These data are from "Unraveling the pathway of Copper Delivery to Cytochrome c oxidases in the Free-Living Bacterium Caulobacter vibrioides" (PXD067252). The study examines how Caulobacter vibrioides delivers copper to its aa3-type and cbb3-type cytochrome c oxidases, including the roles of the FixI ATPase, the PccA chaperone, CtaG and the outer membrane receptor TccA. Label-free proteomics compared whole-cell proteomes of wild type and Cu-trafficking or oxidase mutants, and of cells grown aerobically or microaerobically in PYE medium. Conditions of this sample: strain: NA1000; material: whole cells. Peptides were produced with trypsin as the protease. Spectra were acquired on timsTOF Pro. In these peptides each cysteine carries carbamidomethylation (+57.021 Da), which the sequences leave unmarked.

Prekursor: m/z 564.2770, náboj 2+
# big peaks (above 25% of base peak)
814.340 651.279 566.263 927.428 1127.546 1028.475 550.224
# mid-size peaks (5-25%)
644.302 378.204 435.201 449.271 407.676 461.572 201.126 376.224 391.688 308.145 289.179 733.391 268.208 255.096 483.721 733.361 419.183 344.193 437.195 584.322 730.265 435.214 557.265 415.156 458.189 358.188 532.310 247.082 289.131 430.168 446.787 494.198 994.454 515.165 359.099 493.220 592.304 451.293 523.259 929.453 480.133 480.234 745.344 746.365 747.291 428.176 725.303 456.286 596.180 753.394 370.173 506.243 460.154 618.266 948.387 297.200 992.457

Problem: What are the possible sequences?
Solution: VTIYTDGACK (99%)

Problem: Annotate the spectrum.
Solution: b2 at 201.126, TIY internal at 378.204, y7++ at 407.676, y4 at 435.201, y5 at 550.224, y6 at 651.279, y7 at 814.340, y8 at 927.428, y9 at 1028.475, parent at 1127.546

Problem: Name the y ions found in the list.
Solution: y4, y5, y6, y7, y8 and y9.

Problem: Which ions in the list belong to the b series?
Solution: b2.

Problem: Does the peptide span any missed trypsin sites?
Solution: Zero.

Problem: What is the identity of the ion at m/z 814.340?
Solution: m/z 814.340 corresponds to y7, i.e. the last 7 residues (YTDGACK), charge 1+.